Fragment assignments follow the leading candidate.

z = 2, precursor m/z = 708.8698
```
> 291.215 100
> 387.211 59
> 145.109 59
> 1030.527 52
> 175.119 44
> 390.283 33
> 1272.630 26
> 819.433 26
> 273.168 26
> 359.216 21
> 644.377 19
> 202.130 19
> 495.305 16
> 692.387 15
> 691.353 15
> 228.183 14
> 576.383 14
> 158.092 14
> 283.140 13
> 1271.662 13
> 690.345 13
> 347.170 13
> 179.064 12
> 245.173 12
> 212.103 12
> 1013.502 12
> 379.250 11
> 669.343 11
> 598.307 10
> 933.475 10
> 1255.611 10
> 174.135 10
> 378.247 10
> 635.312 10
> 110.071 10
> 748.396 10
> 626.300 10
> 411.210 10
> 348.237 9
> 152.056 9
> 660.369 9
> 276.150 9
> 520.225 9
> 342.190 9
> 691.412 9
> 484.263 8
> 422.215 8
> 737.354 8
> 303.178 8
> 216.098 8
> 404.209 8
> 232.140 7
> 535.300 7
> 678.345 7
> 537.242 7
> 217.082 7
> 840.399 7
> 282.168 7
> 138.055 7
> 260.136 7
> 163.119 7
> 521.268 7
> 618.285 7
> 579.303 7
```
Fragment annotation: y1 at 175.119, y2 at 232.140, y5 at 521.268, y6 at 635.312, y7 at 748.396, y8 at 819.433, y9 at 933.475, y10 at 1030.527, b1 at 202.130, b2 at 273.168, b3 at 387.211, b4 at 484.263, b5 at 598.307, b6 at 669.343, y1-NH3 at 158.092, y6-NH3 at 618.285, y10-NH3 at 1013.502, a1 at 174.135, a2 at 245.173, a3 at 359.216, internal ANP at 283.140, tag ion at 145.109
Sequences that fit: {"[+144.1021]-GANPNAINTSTGR": "99%"}
Formula: C54[13C]3H97N20[15N]O21; Precursor error: +0.8 ppm; Matched intensity: 45%; Bond coverage: 10 of 12; Protein's organism: Mus musculus

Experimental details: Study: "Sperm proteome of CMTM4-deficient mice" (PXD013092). Biological source: Mus musculus. Experimental condition: material: sperm; itraq mix: Cmtm4 knockout and wild type. Proteins were digested with trypsin. Instrument | Q Exactive.